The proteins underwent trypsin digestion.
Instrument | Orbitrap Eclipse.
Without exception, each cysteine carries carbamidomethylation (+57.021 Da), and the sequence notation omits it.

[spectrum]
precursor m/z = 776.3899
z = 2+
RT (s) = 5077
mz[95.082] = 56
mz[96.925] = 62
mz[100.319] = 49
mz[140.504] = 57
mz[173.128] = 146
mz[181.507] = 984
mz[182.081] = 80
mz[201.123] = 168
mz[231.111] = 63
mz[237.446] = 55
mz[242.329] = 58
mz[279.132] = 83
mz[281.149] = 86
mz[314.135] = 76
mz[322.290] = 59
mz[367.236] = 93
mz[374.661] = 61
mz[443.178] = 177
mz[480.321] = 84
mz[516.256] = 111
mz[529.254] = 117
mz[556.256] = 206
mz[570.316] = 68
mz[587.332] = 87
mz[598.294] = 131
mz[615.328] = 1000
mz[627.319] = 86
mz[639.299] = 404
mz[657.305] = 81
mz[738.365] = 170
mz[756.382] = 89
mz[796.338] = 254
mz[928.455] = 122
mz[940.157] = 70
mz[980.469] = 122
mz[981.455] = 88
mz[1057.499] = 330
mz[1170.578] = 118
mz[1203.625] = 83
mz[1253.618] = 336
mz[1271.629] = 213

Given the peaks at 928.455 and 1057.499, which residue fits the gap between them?
Peak-to-peak difference 129.044; matches glutamate (E), residue mass 129.043.

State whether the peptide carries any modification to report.
Modifications to report: none.

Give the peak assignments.
mz,ion
615.328,b5
1253.618,b11-H2O
1057.499,b9
1271.629,b11
556.256,int(PTDEI)
443.178,int(PTDE)
201.123,int(TV)
173.128,int(TV-CO)
598.294,b5-NH3
928.455,b8
1170.578,b10
529.254,b9^2
516.256,b4
587.332,a5
281.149,y2
627.319,b11-H2O^2
657.305,int(PTDEIT)
182.081,y1
314.135,int(PTD)

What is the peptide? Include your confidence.
KCNLVPTDEITVY (secure)

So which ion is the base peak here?
The ion b5 accounts for m/z 615.328: the first 5 residues (KCNLV), charge 1+.